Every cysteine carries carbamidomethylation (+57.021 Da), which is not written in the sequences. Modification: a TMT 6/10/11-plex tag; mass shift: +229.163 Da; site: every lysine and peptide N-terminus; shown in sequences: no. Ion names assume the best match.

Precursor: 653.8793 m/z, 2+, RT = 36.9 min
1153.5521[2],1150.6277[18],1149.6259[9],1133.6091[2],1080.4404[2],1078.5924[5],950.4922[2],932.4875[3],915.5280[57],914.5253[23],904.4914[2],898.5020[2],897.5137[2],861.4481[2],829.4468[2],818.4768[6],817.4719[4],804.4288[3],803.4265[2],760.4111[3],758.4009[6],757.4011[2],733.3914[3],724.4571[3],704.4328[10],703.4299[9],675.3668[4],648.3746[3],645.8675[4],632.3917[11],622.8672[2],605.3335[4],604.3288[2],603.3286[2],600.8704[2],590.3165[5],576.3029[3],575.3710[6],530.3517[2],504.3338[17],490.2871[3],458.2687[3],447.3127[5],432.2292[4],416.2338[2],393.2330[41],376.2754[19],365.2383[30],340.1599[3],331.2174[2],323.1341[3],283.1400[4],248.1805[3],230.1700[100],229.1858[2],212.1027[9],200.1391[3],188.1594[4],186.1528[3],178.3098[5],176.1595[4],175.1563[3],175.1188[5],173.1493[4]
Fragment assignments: 230.1700 (intact tag); 283.1400 (int(PNA)); 340.1599 (int(PNAG)); 365.2383 (a1); 376.2754 (y1); 393.2330 (b1); 447.3127 (y2); 490.2871 (b2); 504.3338 (y3); 575.3710 (y4); 604.3288 (b3); 632.3917 (y5); 675.3668 (b4); 703.4299 (y6); 803.4265 (b6); 817.4719 (y7); 914.5253 (y8)
Candidates: {"YPNAGAGAK": "very high, 99%"}
Modifications: only the fixed ones
Elemental formula: C53[13C]8H97N13[15N]2O16
Theoretical neutral mass: 1305.7447 Da
Mass error: -0.5 ppm
Share of listed intensity explained: 55%
Bonds covered: 8 of 8
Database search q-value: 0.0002
Protein: Glutamyl aminopeptidase (Enpep, P16406)
Position in protein: 906-914
Species: Mus musculus
Residues whose order the peaks leave open: none

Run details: The sample material stems from Mus musculus. Sample details: material: jejunal tissue. Protein cleavage by trypsin. Fragmentation was carried out by HCD, with Orbitrap Fusion Lumos as the instrument.